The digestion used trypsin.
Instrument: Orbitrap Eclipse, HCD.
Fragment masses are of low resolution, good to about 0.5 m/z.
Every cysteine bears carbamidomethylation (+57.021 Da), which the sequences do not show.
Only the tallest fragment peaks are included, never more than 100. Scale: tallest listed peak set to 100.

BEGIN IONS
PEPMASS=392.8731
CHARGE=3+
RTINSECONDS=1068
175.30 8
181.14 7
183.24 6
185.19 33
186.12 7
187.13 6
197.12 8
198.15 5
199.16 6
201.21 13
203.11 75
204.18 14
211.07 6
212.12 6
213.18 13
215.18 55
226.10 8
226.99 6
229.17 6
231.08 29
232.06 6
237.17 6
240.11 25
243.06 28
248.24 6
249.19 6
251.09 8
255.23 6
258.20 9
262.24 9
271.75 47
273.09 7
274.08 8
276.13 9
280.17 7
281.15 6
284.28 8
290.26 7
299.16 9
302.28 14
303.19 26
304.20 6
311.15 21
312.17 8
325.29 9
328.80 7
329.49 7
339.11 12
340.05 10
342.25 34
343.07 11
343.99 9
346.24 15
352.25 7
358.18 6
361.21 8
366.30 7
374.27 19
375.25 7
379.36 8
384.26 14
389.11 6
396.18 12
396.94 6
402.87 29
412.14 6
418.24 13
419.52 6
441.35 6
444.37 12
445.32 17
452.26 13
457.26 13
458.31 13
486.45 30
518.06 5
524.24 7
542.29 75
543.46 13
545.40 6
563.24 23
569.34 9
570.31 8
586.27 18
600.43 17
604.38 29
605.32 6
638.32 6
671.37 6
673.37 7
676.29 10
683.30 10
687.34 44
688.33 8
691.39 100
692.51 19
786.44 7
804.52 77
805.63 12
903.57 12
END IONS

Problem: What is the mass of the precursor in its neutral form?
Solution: With 1.00728 as the proton mass, (m/z − 1.00728) × 3 = 1175.597 Da.

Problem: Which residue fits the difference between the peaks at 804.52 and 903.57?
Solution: Gap of 99.05 observed, consistent with residue mass 99.07 for valine (V).

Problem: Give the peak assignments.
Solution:
  418.24 y3 +DRK
  604.38 y5 +GE
  691.39 y6 +S
  346.24 y6++
  804.52 y7 +L
  402.87 y7++
  903.57 y8 +V
  452.26 y8++
  605.32 y5 isotope
  692.51 y6 isotope
  805.63 y7 isotope

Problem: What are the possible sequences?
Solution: AAMVLSGEDRK
Match confidence: 99%
Close rivals: none in contention

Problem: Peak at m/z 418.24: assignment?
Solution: m/z: 418.24 | Ion: y3 | Description: the last 3 residues (DRK), charge 1+

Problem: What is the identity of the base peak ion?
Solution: At m/z 691.39 the ion is y6, which denotes the last 6 residues (SGEDRK), charge 1+.

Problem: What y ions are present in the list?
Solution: y3, y5, y6, y7 and y8.

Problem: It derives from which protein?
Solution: Splicing regulator SDE2 (Sde2, Q8K1J5), residues 350 to 360.